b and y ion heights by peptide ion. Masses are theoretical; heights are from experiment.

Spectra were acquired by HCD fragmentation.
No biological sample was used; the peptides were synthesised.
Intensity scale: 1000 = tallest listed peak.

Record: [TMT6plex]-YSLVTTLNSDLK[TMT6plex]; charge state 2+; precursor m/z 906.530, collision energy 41
376.276|1000 = y1
393.234|490 = b1
480.266|760 = b2
489.360|630 = y2
593.350|630 = b3
604.387|80 = y3
691.419|130 = y4
692.418|350 = b4
793.466|180 = b5
805.462|110 = y5
894.513|120 = b6
1120.641|90 = y8
1121.640|70 = b8

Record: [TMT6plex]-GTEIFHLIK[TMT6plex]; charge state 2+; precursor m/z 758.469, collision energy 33
287.192|90 = b1
376.276|1000 = y1
388.239|90 = b2
443.789|20 = y5++
457.750|180 = b6++
489.360|580 = y2
514.292|110 = b7++
517.282|590 = b3
564.853|20 = y7++
570.834|40 = b8++
602.444|440 = y3
615.376|20 = y8++
630.366|500 = b4
739.503|490 = y4
777.434|570 = b5
886.571|310 = y5
914.493|480 = b6
999.655|160 = y6
1027.577|350 = b7
1128.698|50 = y7
1140.661|220 = b8
1229.745|40 = y8

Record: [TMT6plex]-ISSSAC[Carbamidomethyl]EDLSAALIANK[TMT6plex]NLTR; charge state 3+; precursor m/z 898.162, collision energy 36
175.119|312 = y1
276.167|62 = y2
343.254|438 = b1
430.286|188 = b2
503.294|125 = y4
517.318|188 = b3
523.319|125 = y7++
579.861|125 = y8++
604.350|250 = b4
636.404|188 = y9++
671.922|125 = y10++
675.387|625 = b5
707.441|125 = y11++
750.957|188 = y12++
807.499|500 = y13++
835.418|375 = b6
860.552|62 = y5
865.012|125 = y14++
964.461|250 = b7
974.594|250 = y6
1009.549|125 = y16++
1045.067|62 = y17++
1045.632|688 = y7
1079.488|1000 = b8
1088.583|62 = y18++
1132.099|125 = y19++
1158.716|500 = y8
1175.615|375 = y20++
1192.572|125 = b9
1259.683|188 = b20++
1271.800|312 = y9
1279.604|125 = b10
1342.837|312 = y10
1350.641|62 = b11
1413.874|188 = y11
1421.678|125 = b12
1500.906|250 = y12
1534.762|62 = b13